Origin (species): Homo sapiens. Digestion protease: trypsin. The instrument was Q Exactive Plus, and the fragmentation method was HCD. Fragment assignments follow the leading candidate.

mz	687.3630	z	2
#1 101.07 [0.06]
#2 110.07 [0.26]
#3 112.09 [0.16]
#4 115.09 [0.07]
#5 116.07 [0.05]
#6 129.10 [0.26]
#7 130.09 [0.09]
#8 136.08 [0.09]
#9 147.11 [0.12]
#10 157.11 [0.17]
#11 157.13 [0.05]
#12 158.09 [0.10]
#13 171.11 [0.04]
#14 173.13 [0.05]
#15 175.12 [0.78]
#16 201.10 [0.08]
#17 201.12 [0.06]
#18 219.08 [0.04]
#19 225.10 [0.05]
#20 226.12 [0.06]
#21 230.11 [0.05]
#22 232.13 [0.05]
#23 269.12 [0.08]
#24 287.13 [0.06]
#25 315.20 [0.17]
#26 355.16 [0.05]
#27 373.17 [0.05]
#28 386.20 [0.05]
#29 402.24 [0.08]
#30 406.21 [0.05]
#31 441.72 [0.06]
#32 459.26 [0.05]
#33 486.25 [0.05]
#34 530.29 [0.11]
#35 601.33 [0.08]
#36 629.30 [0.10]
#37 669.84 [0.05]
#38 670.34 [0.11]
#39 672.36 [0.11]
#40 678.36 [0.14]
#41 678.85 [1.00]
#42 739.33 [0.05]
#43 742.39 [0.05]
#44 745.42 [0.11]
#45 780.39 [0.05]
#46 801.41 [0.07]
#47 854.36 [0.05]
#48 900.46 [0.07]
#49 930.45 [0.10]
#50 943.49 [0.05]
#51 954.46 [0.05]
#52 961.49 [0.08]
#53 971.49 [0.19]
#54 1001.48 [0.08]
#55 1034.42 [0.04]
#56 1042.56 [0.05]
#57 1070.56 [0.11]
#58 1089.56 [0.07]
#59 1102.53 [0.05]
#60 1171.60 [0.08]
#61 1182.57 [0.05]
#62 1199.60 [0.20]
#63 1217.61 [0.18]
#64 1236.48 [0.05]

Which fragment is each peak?
y1 at 175.12, y7 at 745.42, y9 at 961.49, y10 at 1089.56, y11 at 1217.61, b5 at 629.30, b6 at 742.39, b8 at 900.46, b9 at 971.49, b9^2 at 486.25, b10 at 1070.56, b11 at 1199.60, y1-H2O at 157.11, y1-NH3 at 158.09, y2-NH3 at 287.13, y3-NH3 at 386.20, y9-H2O at 943.49, b7-H2O^2 at 406.21, b8-H2O^2 at 441.72, b9-NH3 at 954.46, b11-NH3 at 1182.57, a10 at 1042.56, p-H2O^2 at 678.36, p-NH3^2 at 678.85, int. AV at 171.11, int. IS-CO at 173.13, int. IS at 201.12, int. SAA at 230.11, imm. Q at 101.07, imm. R-NH3 at 112.09

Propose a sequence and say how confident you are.
RQQSEISAAVER (confident, 99%)
Further peaks fit a co-eluting peptide: GDVTAEEAAGASPAK [z=2] - y1 at 147.11, y3 at 315.20, b4 at 373.17, y4 at 402.24, y6 at 530.29, y7 at 601.33, y8 at 672.36, y9 at 801.41, y10 at 930.45